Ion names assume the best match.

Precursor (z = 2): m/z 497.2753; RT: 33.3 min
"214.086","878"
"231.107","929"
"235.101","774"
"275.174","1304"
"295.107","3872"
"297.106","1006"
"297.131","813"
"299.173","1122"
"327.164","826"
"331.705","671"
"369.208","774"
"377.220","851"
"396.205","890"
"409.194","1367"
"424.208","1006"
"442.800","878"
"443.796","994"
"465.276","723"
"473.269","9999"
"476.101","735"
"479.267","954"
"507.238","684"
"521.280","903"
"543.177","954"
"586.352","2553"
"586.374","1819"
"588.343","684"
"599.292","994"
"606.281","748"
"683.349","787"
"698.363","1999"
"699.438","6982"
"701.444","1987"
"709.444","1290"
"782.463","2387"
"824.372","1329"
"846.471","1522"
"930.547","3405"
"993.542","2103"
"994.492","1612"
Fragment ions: 275.174 (y3+ +GAK), 473.269 (y5+ +PT), 586.352 (y6+ +L), 699.438 (y7+ +I), 846.471 (y8+ +M[Oxidation]), 295.107 (b2+ +FM[Oxidation]), 521.280 (b4+ +IL), 465.276 (parent-CH4SO++), 993.542 (parent+), 327.164 (int PTGA), 369.208 (int LPTG)
Assignment: FM[Oxidation]ILPTGAK
Confidence: high, 99%
Mods: oxidation on M2 | Monoisotopic mass: 992.5365 Da | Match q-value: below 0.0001 | Protein match: Enolase (eno, B8GW68) | Location: 165-173 | Taxon: Caulobacter vibrioides | Neutral mass: 992.536 Da | Peptide ends: one end was not made by the enzyme | Order not fixed by the main ion series: P5-T6, G7-K9

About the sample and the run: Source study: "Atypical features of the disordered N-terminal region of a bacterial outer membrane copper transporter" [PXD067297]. The sample analysed here came from Caulobacter vibrioides NA1000. Peptides were generated by digestion with trypsin. MS/MS acquired on timsTOF Pro.